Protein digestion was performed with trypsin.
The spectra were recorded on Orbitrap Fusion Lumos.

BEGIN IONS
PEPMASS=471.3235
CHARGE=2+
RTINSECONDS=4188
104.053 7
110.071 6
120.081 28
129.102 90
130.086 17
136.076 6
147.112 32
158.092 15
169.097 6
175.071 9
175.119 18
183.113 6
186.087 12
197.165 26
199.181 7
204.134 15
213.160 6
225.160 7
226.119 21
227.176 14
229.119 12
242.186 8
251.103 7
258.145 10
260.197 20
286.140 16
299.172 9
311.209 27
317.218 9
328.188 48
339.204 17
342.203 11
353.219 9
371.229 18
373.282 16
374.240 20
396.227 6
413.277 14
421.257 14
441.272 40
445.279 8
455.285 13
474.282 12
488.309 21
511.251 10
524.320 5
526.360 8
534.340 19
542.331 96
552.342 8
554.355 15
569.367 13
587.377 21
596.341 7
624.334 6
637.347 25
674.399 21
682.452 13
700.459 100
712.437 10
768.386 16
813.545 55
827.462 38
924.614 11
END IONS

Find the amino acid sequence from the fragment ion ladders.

The precursor m/z of 471.3235 at charge 2+ translates to a neutral mass of 940.632 Da.

y-ion ladder, read starting at the C-terminus, from H2O plus a proton (19.018):
y1 147.112: +128.094 = K
y2 260.197: +113.085 = L/I
y3 373.282: +113.085 = L/I
y4 488.309: +115.027 = D
y5 587.377: +99.068 = V
y6 700.459: +113.082 = L/I
y7 813.545: +113.086 = L/I
Last y ion to whole peptide (MH+): 128.09 = K

b series, N-terminal end first, starting from the mass of a proton (1.007):
b2 242.186: +241.179 = a gap (could be K + L/I, in either order)
b ion 569.367: +327.181 = a gap of unknown composition
b ion 682.452: +113.085 = L/I
(MH+ - H2O) less the final b ion: 241.18 = a gap (could be K + L/I, in either order)

Answer: the peptide is KILVDLLK, with calculated mass 940.632 Da. Note that the steps do not separate L from I.

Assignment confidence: 99%
Interpreted peaks:
m/z 147.11: y1
m/z 260.20: y2
m/z 373.28: y3
m/z 488.31: y4
m/z 587.38: y5
m/z 700.46: y6
m/z 813.55: y7
m/z 242.19: b2
m/z 569.37: b5
m/z 682.45: b6
m/z 129.10: y1-H2O
m/z 130.09: y1-NH3
m/z 225.16: b2-NH3
m/z 552.34: b5-NH3
m/z 328.19: int. LVD
m/z 342.20: int. DLL
m/z 441.27: int. ILVD